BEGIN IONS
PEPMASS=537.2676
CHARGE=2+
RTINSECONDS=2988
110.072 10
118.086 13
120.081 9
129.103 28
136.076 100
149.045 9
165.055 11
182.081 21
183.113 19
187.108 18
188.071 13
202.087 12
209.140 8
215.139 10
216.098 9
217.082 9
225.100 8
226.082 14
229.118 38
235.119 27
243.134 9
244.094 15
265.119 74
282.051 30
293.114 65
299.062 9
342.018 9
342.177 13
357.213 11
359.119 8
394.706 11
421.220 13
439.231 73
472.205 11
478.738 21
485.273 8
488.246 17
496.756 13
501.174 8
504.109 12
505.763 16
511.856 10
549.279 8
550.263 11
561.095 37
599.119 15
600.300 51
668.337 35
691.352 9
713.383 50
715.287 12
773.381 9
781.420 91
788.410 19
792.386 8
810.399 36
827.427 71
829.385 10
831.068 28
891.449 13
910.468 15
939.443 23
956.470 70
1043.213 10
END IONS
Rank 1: YELTQPHSV, 99%
Mods: none; Molecular formula: C48H72N12O16; Theoretical neutral mass: 1072.5189 Da; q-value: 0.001; Protein match: Immunoglobulin lambda variable 3-12 (IGLV3-12, A0A075B6K2); Position in protein: 21-29; Species: Homo sapiens; Residues the ladder does not order: T4-Q5, H7-S8
Peak labels:
110.072,imm. H
118.086,y1
136.076,imm. Y
187.108,y2-H2O
265.119,a2
293.114,b2
342.177,y3
421.220,y4-H2O
439.231,y4
549.279,y5-H2O
550.263,y5-NH3
668.337,y6
781.420,y7
910.468,y8
Probable second peptide in the scan: KLDQDLNEV, charge 2, m/z 537.28; its peaks: b3 357.213, b4 485.273, b5 600.300, b6 713.383, b7 827.427, b8 956.470

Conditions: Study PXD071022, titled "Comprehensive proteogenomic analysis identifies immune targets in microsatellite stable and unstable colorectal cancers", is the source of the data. The sample under study is from Homo sapiens. Sample conditions: material: primary tumor tissue (large intestine); clinical group: colorectal adenocarcinoma; extract: HLA class I peptides (W6/32 immunoprecipitation). The analysis was done without digesting the sample with a protease. Spectra were acquired on Orbitrap Ascend.